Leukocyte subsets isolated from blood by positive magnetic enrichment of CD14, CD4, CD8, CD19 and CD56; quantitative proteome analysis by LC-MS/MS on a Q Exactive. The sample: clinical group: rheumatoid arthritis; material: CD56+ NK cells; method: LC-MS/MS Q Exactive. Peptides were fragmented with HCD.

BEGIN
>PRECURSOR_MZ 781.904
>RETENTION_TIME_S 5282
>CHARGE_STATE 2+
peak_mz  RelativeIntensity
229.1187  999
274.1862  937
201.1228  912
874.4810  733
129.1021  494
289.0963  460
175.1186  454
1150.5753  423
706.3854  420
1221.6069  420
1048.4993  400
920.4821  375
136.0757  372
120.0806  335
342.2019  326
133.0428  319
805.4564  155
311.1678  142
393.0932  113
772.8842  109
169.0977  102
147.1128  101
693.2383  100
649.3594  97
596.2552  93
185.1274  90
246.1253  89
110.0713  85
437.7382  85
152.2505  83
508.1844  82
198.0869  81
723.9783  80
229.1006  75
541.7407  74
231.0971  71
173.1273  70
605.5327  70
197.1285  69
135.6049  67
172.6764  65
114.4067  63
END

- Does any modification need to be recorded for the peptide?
  Modifications to report: none.

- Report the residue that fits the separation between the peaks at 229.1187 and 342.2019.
  Taking the difference yields 113.0832, in agreement with leucine or isoleucine (L/I), residue mass 113.0841.

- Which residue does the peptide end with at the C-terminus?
  It is arginine (R).

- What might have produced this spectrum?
  * DIIATEDVGIFDVR: 99%

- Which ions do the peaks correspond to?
  175.1186 y1, 274.1862 y2, 649.3594 y5, 706.3854 y6, 805.4564 y7, 920.4821 y8, 1150.5753 y10, 1221.6069 y11, 229.1187 b2, 342.2019 b3, 201.1228 a2, 185.1274 internal IA, 231.0971 internal TE, 120.0806 immonium F